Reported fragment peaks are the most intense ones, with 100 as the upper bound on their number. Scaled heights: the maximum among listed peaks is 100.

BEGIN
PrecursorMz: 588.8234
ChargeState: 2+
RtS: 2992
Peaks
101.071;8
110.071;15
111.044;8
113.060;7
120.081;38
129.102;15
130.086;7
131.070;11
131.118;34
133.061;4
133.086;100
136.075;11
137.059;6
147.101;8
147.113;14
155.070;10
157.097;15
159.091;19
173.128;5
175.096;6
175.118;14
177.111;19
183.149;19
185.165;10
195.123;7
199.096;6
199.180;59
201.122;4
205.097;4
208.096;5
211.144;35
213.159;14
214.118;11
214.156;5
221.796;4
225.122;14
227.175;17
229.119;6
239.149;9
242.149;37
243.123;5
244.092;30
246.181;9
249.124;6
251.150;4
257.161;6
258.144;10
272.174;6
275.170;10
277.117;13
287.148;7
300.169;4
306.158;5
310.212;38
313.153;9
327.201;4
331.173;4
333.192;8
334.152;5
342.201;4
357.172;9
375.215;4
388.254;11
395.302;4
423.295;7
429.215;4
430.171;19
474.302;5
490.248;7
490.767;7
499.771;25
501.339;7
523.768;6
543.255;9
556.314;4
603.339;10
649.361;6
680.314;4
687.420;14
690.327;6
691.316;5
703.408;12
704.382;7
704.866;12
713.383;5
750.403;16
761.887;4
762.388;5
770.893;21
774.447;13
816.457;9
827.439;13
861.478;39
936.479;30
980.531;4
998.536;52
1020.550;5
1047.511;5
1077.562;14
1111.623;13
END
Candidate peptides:
* VGGFEWLIQK (99%)
PTMs: none
Monoisotopic mass: 1175.6339 Da
Precursor error: -1.4 ppm
Intensity explained: 17%
Bond coverage: 9 of 9
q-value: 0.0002
Order not fixed by the main ion series: none
Marked peaks: [(120.081, "immonium F"), (159.091, "immonium W"), (157.097, "b(2)"), (129.102, "a(2)"), (687.420, "y(5)"), (1077.562, "y(9)"), (147.113, "y(1)"), (388.254, "y(3)"), (214.118, "b(3)"), (275.170, "y(2)"), (258.144, "y(2)-NH3"), (816.457, "y(6)"), (101.071, "immonium Q"), (501.339, "y(4)"), (130.086, "y(1)-NH3"), (257.161, "y(2)-H2O"), (1020.550, "y(8)")]

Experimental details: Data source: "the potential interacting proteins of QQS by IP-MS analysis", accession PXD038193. The biological material was derived from Arabidopsis thaliana. Sample conditions: material: anthers; time: flower stage 12-15; genotype: wild type; extract: anti-FLAG immunoprecipitation. Proteins were cut into peptides with trypsin. The instrument in this experiment was LTQ; ions were fragmented by HCD.